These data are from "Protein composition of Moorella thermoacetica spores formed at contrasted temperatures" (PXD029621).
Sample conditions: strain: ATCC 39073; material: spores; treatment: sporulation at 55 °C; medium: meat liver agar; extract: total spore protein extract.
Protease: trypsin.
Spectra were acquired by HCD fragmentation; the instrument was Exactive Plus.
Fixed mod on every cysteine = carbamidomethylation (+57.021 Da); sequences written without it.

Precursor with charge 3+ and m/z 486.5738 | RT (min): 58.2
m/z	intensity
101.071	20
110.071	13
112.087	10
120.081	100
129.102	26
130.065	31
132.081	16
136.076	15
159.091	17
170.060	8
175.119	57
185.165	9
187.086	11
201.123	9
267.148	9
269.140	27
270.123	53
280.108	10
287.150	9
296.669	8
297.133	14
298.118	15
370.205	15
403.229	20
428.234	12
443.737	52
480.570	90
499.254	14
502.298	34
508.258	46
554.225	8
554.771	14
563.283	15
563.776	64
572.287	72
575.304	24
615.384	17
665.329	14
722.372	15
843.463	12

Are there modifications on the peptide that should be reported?
No, none to report.

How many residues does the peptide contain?
10 amino acid residues.

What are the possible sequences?
  QWQEFFFNRR 99%

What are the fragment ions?
a1	101.071
immonium R-NH3	112.087
immonium F	120.081
immonium W	159.091
y1	175.119
a2	287.150
y4^2+	296.669
b2-H2O	297.133
b2-NH3	298.118
y5^2+	370.205
y3-NH3	428.234
y6^2+	443.737
parent-H2O^3+	480.570
y7-H2O^2+	499.254
y7^2+	508.258
y8-H2O^2+	563.283
y8-NH3^2+	563.776
y8^2+	572.287
y4-NH3	575.304
y9^2+	665.329
y5-NH3	722.372
Probably mixed in: ILKEDPFIVLDR/3 at m/z 486.62, with y3 403.229, y4 502.298, y5 615.384, b7 843.463